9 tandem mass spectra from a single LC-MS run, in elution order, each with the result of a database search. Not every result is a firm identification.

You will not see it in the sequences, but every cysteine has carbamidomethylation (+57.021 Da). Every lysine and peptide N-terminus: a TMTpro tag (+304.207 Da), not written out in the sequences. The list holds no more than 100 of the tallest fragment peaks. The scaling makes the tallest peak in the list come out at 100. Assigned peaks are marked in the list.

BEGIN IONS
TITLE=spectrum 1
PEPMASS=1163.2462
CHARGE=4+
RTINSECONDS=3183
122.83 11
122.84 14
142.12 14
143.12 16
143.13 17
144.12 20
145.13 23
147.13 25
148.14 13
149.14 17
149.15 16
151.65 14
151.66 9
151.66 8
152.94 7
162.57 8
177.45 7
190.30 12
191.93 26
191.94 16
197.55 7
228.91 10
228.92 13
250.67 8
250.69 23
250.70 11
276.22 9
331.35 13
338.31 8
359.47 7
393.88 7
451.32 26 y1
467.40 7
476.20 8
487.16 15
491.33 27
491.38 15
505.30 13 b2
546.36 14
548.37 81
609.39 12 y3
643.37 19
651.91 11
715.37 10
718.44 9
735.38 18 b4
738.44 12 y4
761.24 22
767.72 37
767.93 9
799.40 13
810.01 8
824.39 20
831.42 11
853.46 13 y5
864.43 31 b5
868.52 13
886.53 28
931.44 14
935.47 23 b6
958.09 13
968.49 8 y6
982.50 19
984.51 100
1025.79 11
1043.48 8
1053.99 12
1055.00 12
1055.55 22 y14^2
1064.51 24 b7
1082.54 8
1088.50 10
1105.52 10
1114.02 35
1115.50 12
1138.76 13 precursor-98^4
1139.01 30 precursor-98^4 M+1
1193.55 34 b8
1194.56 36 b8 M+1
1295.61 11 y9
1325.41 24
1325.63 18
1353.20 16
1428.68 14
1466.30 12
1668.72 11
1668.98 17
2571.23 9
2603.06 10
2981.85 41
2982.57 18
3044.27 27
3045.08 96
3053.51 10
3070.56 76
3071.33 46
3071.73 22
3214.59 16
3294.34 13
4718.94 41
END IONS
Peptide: AETEEAEEPEEDGEDNAS(+79.97)GS(+79.97)ASKHSPTEDDESAK (20%) or AETEEAEEPEEDGEDNASGSAS(+79.97)KHS(+79.97)PTEDDESAK (20%) or AETEEAEEPEEDGEDNAS(+79.97)GSASKHS(+79.97)PTEDDESAK (20%) or AETEEAEEPEEDGEDNASGS(+79.97)ASKHS(+79.97)PTEDDESAK (15%)

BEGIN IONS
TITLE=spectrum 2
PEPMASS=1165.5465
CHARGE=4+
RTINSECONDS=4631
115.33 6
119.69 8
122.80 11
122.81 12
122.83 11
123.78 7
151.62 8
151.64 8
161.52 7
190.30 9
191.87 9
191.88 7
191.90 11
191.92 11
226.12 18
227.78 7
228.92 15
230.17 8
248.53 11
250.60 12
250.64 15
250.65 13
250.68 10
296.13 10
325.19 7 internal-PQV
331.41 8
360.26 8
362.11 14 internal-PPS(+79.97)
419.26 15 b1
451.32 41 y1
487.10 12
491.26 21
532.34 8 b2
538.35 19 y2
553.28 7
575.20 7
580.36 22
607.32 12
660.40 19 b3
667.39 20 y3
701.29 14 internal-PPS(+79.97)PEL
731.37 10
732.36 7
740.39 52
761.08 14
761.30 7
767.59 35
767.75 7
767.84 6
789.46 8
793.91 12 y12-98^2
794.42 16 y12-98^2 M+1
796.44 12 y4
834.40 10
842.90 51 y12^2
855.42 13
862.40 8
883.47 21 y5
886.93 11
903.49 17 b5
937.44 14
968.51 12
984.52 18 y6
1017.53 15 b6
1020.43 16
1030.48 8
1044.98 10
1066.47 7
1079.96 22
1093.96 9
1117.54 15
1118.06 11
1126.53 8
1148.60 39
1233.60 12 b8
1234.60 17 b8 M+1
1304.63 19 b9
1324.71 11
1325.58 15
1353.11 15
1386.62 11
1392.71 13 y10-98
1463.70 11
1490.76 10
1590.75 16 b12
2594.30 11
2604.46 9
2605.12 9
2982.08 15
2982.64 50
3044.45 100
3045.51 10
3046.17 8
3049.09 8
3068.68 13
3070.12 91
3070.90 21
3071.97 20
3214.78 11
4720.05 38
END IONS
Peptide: NIQQDNSEAGTQPQVQTDGQQTSQSPPS(+79.97)PELTSEESK (90%)
PTMs: phosphorylation on S28 | Protein match: Heat shock protein 105 kDa (Hsph1, Q61699) | Residues: 531-567

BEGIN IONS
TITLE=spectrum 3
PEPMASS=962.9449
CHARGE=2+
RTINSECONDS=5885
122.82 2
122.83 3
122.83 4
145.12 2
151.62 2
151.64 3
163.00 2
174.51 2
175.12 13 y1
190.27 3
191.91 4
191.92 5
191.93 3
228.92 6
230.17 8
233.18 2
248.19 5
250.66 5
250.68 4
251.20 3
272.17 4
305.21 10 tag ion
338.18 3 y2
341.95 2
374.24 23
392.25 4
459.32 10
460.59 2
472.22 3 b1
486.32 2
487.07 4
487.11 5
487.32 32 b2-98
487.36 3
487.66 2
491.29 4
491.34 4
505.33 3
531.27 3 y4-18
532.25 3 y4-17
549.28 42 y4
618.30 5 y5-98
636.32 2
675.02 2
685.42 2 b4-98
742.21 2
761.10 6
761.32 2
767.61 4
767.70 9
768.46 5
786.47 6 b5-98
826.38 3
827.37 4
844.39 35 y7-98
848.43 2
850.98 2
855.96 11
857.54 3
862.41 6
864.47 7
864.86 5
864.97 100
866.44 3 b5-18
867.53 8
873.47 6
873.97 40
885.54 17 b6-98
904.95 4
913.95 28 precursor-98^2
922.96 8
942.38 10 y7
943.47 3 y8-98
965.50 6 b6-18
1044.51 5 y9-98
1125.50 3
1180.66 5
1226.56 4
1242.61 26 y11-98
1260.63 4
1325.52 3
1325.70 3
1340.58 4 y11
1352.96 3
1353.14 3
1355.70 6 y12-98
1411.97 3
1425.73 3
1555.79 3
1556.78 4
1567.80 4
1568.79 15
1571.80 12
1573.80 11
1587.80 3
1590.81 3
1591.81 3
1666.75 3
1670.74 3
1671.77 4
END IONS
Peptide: S(+79.97)LPTTVPES(+79.97)PNYR (99%)
PTMs: phosphorylation on S1 and phosphorylation on S9 | Protein match: La-related protein 1 (Larp1, Q6ZQ58) | Residues: 743-755

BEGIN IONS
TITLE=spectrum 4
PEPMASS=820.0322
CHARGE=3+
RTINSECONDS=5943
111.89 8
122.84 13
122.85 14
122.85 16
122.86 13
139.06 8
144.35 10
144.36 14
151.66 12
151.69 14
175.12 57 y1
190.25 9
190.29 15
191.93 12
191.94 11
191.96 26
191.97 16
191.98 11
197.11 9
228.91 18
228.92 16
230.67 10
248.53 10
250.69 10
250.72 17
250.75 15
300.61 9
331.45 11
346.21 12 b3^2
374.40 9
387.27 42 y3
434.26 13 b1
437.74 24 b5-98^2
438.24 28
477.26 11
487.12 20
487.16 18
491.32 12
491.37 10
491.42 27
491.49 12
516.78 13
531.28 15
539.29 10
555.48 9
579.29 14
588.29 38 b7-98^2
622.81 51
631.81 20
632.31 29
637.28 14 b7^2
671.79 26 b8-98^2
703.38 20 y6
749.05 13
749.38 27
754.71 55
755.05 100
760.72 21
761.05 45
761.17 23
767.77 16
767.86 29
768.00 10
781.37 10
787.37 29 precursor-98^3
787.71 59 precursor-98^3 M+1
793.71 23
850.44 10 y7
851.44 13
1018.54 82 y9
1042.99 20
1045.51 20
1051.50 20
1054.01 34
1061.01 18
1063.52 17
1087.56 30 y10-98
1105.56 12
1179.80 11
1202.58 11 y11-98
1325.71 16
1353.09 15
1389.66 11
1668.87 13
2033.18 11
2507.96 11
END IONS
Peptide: ETRNS(+79.97)WDS(+79.97)PAFSNDVIR (95%)
PTMs: phosphorylation on S5 and phosphorylation on S8 | Protein match: IQ motif and SEC7 domain-containing protein 1 (Iqsec1, Q8R0S2) | Residues: 506-522

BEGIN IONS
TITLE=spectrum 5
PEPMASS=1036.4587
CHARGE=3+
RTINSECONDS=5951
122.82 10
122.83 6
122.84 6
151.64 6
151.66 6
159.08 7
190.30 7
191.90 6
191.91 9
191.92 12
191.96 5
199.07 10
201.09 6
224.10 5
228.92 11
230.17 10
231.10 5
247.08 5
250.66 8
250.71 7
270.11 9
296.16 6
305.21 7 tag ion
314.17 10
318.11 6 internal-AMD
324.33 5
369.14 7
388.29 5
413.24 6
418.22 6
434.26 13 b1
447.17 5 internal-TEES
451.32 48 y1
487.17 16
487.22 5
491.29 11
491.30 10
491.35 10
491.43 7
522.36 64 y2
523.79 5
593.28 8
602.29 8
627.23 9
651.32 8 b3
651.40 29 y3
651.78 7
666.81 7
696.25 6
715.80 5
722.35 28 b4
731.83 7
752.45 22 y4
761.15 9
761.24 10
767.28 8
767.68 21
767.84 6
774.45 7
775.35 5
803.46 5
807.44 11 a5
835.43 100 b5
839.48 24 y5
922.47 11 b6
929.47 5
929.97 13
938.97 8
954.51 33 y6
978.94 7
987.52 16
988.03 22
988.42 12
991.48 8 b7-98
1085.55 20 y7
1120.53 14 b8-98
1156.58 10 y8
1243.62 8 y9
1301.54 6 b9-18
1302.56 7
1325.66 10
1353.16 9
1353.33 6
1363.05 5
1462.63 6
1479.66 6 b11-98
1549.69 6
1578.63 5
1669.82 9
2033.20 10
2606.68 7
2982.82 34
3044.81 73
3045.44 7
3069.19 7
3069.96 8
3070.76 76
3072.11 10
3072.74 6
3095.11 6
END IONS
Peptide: EGCAISS(+79.97)ETEESAESAMDSTEAK (90%)
PTMs: phosphorylation on S7 | Protein match: Biorientation of chromosomes in cell division protein 1-like 1 (Bod1l, E9Q6J5) | Residues: 1788-1810

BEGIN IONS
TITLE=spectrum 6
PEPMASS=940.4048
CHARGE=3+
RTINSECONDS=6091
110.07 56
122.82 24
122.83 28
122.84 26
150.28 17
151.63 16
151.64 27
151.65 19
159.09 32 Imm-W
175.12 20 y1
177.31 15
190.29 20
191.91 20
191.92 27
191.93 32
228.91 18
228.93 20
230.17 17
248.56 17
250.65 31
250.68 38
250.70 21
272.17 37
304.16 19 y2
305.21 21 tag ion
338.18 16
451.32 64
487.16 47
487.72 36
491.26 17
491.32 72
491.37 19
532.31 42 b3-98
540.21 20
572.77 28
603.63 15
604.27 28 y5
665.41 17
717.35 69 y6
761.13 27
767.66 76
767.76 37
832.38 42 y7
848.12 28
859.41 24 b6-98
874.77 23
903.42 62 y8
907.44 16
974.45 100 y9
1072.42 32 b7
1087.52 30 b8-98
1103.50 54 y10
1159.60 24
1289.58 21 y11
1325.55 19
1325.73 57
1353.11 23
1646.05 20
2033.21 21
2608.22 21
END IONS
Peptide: SAS(+79.97)PDDDLGSSNWEAADLGNEER (90%) or S(+79.97)ASPDDDLGSSNWEAADLGNEER (10%)
PTMs: phosphorylation on S3 | Protein match: Small acidic protein (Smap, Q9R0P4) | Residues: 15-37

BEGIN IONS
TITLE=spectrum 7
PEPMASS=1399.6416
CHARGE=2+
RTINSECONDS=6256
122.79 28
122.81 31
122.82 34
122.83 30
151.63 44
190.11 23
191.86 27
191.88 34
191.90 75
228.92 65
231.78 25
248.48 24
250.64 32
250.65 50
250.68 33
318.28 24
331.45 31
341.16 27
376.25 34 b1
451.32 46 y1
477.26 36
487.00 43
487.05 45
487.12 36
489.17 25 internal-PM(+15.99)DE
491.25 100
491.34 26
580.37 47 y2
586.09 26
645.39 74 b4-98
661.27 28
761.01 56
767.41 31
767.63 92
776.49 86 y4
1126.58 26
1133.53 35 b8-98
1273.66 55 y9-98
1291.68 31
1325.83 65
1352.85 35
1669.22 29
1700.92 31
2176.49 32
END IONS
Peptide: ASLS(+79.97)PM(+15.99)DEPVPDSES(+79.97)PVEK (80%) or ASLS(+79.97)PM(+15.99)DEPVPDS(+79.97)ESPVEK (5%)
Protein match: Microtubule-associated protein 1B (Map1b, P14873) | Residues: 1370-1388

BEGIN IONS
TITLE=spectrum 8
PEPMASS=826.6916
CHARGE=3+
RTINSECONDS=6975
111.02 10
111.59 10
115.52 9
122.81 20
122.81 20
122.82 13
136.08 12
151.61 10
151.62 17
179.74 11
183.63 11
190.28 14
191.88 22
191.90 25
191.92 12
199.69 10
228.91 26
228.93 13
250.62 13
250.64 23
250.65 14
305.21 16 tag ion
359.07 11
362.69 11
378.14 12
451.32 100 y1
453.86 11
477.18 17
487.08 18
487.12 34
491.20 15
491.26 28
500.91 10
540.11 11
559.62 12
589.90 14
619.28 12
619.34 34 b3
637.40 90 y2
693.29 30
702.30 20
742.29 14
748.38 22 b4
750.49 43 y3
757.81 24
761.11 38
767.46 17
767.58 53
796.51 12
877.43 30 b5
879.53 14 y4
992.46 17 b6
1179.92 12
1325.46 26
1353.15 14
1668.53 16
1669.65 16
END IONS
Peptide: NAEEEDS(+79.97)AS(+79.97)DSELWK (40%) or NAEEEDS(+79.97)ASDS(+79.97)ELWK (30%) or NAEEEDSAS(+79.97)DS(+79.97)ELWK (25%)
Protein match: Protein FRA10AC1 homolog (Fra10ac1, Q8BP78) | Residues: 277-291

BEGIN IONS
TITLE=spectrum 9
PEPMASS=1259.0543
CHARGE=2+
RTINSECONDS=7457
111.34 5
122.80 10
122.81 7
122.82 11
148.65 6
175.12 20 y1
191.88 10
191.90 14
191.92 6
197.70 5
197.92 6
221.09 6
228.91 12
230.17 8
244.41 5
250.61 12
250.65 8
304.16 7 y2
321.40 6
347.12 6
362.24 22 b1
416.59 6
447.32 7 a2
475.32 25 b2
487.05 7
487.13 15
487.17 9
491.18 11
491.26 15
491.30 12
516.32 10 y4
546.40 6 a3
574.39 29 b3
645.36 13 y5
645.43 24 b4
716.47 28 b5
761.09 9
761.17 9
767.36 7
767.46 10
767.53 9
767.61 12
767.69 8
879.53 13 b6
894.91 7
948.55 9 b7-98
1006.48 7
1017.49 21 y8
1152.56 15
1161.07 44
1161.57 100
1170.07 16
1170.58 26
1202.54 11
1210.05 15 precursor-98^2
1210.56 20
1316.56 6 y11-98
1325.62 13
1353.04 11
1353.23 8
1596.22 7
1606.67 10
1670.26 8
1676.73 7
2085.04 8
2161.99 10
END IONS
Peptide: GLVAAYS(+79.97)GDS(+79.97)DNEEELVER (90%)
PTMs: phosphorylation on S7 and phosphorylation on S10 | Protein match: RNA-binding protein 5 (Rbm5, Q91YE7) | Residues: 615-633

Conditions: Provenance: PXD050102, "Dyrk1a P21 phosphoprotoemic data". Species sampled: Mus musculus. Sample details: material: whole brain; time: postnatal day 21; extract: phosphopeptide immunoaffinity enrichment. Digestion of the proteins employed trypsin. Spectra were recorded on Orbitrap Fusion using HCD fragmentation.